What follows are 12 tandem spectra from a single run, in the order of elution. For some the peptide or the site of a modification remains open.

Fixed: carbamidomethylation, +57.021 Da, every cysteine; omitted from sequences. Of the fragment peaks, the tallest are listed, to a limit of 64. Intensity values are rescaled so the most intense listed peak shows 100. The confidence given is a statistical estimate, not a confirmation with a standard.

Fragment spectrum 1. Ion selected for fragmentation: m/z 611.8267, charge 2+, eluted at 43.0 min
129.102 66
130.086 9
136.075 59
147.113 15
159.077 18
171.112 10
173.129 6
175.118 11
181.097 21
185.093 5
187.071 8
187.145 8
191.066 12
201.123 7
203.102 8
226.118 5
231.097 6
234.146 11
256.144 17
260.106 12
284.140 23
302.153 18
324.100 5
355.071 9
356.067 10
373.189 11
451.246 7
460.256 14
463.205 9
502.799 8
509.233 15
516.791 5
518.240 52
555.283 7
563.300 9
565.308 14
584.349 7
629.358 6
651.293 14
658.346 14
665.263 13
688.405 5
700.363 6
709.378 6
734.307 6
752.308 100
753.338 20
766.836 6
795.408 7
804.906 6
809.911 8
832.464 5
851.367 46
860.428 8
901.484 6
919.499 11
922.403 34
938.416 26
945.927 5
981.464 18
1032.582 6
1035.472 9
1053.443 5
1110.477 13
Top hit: IKGEHPGLSIGD - fair, 75%; IKGEHPGLSLGD - speculative, 10%; something unlisted - speculative, 15%
Explained peaks (best match):
191.066: y2
658.346: y7
795.408: y8
981.464: y10
555.283: y11++
565.308: b5
832.464: b8
919.499: b9
460.256: b9++
1032.582: b10
516.791: b10++
901.484: b9-H2O
451.246: b9-H2O++

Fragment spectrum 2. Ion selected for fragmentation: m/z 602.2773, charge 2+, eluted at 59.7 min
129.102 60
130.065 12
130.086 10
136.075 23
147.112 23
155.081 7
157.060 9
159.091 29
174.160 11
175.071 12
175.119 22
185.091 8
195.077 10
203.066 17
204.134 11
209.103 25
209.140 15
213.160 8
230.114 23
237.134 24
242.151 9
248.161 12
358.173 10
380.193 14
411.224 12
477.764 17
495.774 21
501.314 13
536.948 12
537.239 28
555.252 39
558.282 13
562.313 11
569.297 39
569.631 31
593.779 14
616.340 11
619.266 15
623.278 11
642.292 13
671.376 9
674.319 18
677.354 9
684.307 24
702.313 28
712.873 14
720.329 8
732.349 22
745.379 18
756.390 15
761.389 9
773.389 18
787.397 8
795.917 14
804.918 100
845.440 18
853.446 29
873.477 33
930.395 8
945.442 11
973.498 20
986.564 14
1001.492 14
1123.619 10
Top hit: SDSDQLFYTK - good, 90%
Order taken from the database: S1-D2, S3-Q5, L6-F7
Explained peaks:
147.112: y1
248.161: y2
411.224: y3
671.376: y5
1001.492: y8
203.066: b2
129.102: y1-H2O
130.086: y1-NH3
175.071: a2
136.075: Imm-Y

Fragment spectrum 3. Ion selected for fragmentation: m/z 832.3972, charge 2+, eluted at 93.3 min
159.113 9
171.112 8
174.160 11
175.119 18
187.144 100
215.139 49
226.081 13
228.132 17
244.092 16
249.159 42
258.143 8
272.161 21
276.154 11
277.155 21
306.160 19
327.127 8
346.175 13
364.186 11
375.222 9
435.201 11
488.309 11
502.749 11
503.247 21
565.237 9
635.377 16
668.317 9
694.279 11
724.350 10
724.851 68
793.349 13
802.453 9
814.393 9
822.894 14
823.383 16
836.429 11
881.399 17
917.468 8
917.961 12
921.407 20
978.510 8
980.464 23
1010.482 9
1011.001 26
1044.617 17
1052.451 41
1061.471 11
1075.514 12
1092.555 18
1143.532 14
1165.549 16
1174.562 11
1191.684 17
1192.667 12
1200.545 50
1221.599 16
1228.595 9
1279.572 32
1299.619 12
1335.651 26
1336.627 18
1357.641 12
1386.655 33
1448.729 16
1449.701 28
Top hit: YISVGYVDDTEFVR at M+1 - good, 90%
Order taken from the database: Y1-I2, D8-V13
Explained peaks:
175.119: y1
881.399: y7
980.464: y8
1143.532: y9
1200.545: y10
1299.619: y11
1386.655: y12
277.155: b2
364.186: b3
346.175: b3-H2O
249.159: a2
822.894: prec-H2O++
823.383: prec-NH3++

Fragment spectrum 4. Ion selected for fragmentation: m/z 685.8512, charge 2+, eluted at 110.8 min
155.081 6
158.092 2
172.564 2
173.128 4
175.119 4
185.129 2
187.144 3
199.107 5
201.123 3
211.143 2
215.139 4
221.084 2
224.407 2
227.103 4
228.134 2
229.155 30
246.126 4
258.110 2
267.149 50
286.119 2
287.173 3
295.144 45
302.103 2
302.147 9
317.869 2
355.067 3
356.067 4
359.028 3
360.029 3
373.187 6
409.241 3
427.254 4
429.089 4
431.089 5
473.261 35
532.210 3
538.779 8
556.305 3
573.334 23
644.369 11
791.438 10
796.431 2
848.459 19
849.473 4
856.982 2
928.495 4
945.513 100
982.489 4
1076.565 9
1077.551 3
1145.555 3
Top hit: FFMPGFAPLTSR - firm, 99%
Order taken from the database: P8-S11
Explained peaks:
175.119: y1
573.334: y5
644.369: y6
791.438: y7
848.459: y8
945.513: y9
473.261: y9++
538.779: y10++
295.144: b2
158.092: y1-NH3
556.305: y5-NH3
928.495: y9-NH3
267.149: a2
155.081: internal PG
187.144: internal LT-CO
211.143: internal PL
215.139: internal LT
286.119: internal MPG
302.147: internal PGF
373.187: internal PGFA

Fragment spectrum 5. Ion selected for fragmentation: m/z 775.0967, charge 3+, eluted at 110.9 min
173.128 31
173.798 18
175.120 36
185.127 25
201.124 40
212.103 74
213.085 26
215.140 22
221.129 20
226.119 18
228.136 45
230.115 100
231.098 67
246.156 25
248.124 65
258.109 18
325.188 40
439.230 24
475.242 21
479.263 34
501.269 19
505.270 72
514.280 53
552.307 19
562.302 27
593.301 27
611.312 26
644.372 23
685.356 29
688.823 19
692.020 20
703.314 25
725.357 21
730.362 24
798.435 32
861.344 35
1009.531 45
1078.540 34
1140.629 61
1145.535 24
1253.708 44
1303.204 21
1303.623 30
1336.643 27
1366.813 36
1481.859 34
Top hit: ALKEENIQTLLINPNIATVQT - good, 90%
Order taken from the database: A1-L2, K3-N6, Q8-T9, N13-V19, Q20-T21
Explained peaks:
248.124: y2
185.127: b2
685.356: b6
798.435: b7
514.280: b9++
1140.629: b10
1253.708: b11
1366.813: b12
230.115: y2-H2O
231.098: y2-NH3
501.269: y5-H2O
1009.531: b9-H2O
505.270: b9-H2O++
562.302: b10-NH3++
173.128: internal TV-CO
201.124: internal TV
212.103: internal NP
215.140: internal TL
228.136: internal NI
325.188: internal INP
439.230: internal INPN

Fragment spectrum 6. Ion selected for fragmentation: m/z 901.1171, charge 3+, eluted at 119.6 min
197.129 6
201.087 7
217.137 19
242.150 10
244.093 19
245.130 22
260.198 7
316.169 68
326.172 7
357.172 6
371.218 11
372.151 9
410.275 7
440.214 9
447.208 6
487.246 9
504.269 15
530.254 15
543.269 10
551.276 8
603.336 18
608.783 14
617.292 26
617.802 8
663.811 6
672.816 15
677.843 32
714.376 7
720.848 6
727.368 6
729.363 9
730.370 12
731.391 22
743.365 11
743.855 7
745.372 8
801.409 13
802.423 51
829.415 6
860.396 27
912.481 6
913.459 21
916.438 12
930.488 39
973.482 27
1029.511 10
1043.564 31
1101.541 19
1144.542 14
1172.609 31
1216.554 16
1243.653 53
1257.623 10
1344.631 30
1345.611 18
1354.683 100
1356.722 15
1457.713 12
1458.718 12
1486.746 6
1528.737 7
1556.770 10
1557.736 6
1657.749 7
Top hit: KLDGETTDLQDQIAELQAQVDELK at M+1 - good, 90%
Order taken from the database: K1-E5, D21-E22, L23-K24
Explained peaks:
260.198: y2
504.269: y4
603.336: y5
731.391: y6
802.423: y7
930.488: y8
1043.564: y9
1172.609: y10
1243.653: y11
1356.722: y12
543.269: b5
745.372: b7
860.396: b8
973.482: b9
487.246: b9++
1101.541: b10
551.276: b10++
1216.554: b11
608.783: b11++
1344.631: b12
672.816: b12++
1457.713: b13
729.363: b13++
1528.737: b14
829.415: b15++
714.376: y6-NH3
912.481: y8-H2O
913.459: y8-NH3
727.368: b7-H2O
663.811: b12-H2O++
720.848: b13-NH3++
201.087: internal AE
242.150: internal LQ
244.093: internal QD
372.151: internal QDQ
1458.718: b13 iso1

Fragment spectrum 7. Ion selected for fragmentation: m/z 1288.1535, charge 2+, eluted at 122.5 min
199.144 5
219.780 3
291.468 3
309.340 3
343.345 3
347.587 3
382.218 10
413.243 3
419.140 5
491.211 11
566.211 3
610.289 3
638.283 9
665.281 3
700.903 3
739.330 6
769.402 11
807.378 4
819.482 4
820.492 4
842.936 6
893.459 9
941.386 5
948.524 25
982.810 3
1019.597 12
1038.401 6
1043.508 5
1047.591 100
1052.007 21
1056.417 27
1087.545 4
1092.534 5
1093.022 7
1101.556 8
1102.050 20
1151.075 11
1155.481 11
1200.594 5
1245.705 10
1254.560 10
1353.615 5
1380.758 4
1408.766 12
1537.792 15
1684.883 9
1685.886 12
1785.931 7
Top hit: RGPAPLNLEVPTYEFTSDDVVVVG at M+1 - firm, 99%
Order taken from the database: R1-A4, P5-L8, P11-T12, S17-D19, V23-G24
Explained peaks:
382.218: b4
819.482: b8
948.524: b9
1047.591: b10
1245.705: b12
1408.766: b13
1537.792: b14
769.402: b14++
1684.883: b15
842.936: b15++
1785.931: b16
893.459: b16++
1052.007: b19++
1101.556: b20++
1151.075: b21++
1200.594: b22++
1043.508: b19-NH3++
1092.534: b20-H2O++
1093.022: b20-NH3++
1019.597: a10
1380.758: a13
199.144: internal VV
419.140: internal TSDD
491.211: internal PTYE
638.283: internal PTYEF
739.330: internal PTYEFT
820.492: b8 iso1
1102.050: b20++ iso1
1685.886: b15 iso1

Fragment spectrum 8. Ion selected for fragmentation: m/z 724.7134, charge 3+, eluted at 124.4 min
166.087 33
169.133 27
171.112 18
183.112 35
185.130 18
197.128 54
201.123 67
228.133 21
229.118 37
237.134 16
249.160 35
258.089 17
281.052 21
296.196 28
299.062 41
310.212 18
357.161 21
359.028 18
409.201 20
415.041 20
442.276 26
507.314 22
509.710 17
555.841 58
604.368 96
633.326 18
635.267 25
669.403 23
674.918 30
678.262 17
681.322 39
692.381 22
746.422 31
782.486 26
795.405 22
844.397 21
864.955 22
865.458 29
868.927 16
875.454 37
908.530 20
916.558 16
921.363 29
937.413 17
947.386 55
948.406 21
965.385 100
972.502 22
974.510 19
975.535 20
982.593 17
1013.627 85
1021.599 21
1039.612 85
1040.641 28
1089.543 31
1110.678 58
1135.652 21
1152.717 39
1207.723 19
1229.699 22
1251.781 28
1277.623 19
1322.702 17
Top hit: EVSQPDWTPPPEVTLLLTK, carrying a sodium ion in place of a proton (+21.982 Da) at an undetermined site - tentative, 40%; something unlisted - tentative, 60%
Explained peaks:
916.558: y8
1013.627: y9
507.314: y9++
1110.678: y10
555.841: y10++
1207.723: y11
604.368: y11++
864.955: y15++
972.502: y17++
229.118: b2
678.262: b6
965.385: b8
947.386: b8-H2O
201.123: a2
865.458: y15++ iso1

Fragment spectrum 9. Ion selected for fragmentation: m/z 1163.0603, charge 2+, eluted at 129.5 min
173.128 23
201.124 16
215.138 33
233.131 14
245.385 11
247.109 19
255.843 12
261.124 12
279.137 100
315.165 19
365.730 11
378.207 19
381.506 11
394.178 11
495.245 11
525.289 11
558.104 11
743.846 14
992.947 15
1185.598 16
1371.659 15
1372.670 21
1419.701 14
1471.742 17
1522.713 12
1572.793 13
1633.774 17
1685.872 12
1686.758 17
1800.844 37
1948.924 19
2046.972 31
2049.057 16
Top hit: SINPLGGFVHYGEVTNDFVM[+15.9949]L - good, 90%
Order taken from the database: S1-I2, P4-G7, F8-Y11, G12-E13, V14-D17, M20-L21
Explained peaks:
279.137: y2
378.207: y3
1686.758: y14
201.124: b2
315.165: b3
1185.598: b11
1371.659: b13
1800.844: b17
2046.972: b19
215.138: y2-CH4SO
261.124: y2-H2O
1522.713: y13-NH3
173.128: a2
247.109: internal VM[+15.9949]
394.178: internal FVM[+15.9949]
1372.670: b13 iso1

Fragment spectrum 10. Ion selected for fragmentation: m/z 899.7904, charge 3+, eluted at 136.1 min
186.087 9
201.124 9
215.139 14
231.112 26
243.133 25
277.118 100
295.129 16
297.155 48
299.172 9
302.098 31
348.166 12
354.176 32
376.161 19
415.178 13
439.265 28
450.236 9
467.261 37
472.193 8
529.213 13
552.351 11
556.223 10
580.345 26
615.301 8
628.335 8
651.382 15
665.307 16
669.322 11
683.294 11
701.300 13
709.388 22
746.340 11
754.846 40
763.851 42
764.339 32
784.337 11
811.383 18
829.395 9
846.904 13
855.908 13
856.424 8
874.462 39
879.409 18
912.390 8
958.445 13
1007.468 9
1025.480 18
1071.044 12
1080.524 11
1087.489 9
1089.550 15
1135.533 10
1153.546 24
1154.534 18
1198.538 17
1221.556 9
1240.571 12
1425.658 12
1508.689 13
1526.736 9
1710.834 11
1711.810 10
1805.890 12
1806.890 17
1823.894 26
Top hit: GGGGFGGGPGPGGLQSGQTIALPAQGLIEF - good, 90%
Order taken from the database: G1-F5, G6-G10, P11-G13, G17-Q18, T19-A21, P23-I28, E29-F30
Explained peaks:
295.129: y2
874.462: y8
376.161: b5
701.300: b10
912.390: b13
1025.480: b14
1153.546: b15
1240.571: b16
1425.658: b18
1710.834: b21
1823.894: b22
277.118: y2-H2O
415.178: b6-H2O
472.193: b7-H2O
529.213: b8-H2O
683.294: b10-H2O
1007.468: b14-H2O
1135.533: b15-H2O
1508.689: b19-H2O
1805.890: b22-H2O
1806.890: b22-NH3
348.166: a5
297.155: internal PAQ
299.172: internal GLQ
354.176: internal PAQG
467.261: internal PAQGL
580.345: internal PAQGLI

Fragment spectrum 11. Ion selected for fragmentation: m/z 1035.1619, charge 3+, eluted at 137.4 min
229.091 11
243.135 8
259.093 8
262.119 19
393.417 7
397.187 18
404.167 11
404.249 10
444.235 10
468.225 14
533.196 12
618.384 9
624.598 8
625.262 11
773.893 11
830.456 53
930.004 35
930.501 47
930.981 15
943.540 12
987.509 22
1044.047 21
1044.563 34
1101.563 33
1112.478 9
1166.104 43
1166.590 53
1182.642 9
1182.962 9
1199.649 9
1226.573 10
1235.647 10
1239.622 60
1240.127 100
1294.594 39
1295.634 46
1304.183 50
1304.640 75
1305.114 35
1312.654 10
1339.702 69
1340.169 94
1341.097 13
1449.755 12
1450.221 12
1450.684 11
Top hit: GFGYAEFEDLDSLLSALSLN[+0.9840]EESLGNRR - tentative, 50%; GFGYAEFEDLDSLLSALSLNEESLGN[+0.9840]RR - speculative, 25%; something unlisted - speculative, 25%
Explained peaks (best match):
773.893: y14++
830.456: y15++
930.501: y17++
1044.563: y19++
1166.590: y21++
1240.127: y22++
1304.640: y23++
1340.169: y24++
1450.221: y26++
262.119: b3
625.262: b6
243.135: y4-NH3++
1295.634: y23-H2O++
259.093: internal EE

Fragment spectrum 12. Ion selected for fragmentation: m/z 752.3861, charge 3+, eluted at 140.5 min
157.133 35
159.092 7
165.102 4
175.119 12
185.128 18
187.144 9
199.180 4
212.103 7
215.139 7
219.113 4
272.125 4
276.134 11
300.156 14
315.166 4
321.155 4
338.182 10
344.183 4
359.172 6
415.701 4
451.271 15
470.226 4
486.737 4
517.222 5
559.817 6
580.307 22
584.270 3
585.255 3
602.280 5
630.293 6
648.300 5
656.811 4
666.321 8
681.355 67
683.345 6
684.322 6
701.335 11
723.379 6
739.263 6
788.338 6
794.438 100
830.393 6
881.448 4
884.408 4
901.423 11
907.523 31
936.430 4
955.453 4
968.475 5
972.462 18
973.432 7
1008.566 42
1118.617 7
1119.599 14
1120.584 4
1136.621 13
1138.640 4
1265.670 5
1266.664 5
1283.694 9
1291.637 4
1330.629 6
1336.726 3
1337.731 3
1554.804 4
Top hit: ALDSTNVEAAFQTILTEIYR - firm, 99%
Order taken from the database: A1-L2, S4-N6
Explained peaks:
175.119: y1
338.182: y2
451.271: y3
580.307: y4
681.355: y5
794.438: y6
907.523: y7
1008.566: y8
1136.621: y9
1283.694: y10
1554.804: y13
185.128: b2
300.156: b3
602.280: b6
701.335: b7
830.393: b8
901.423: b9
972.462: b10
321.155: y2-NH3
1118.617: y9-H2O
1119.599: y9-NH3
559.817: y9-H2O++
1265.670: y10-H2O
1266.664: y10-NH3
1336.726: y11-H2O
470.226: b5-H2O
584.270: b6-H2O
585.255: b6-NH3
684.322: b7-NH3
884.408: b9-NH3
1330.629: b13-H2O
157.133: a2
187.144: internal TI-CO
215.139: internal TI
219.113: internal AF
272.125: internal EAA
276.134: internal FQ
315.166: internal TNV
344.183: internal LTE
1337.731: y11-H2O iso1

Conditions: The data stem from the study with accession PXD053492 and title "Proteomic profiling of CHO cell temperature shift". This one is from Cricetulus griseus. The study asks how lowering culture temperature changes the proteome of a monoclonal antibody-producing CHO-K1 cell line. Shake-flask cultures were grown at 37 °C, and after 48 h some flasks were shifted to 31 °C while the others stayed at 37 °C. Cells were sampled for label-free LC-MS/MS proteomics. Recorded for this sample: strain: CHO-K1 (monoclonal antibody producing); material: cells; medium: SFM-II; treatment: 37 °C (no shift). Protease used: trypsin. Precursors were fragmented using HCD; instrument: Orbitrap Eclipse.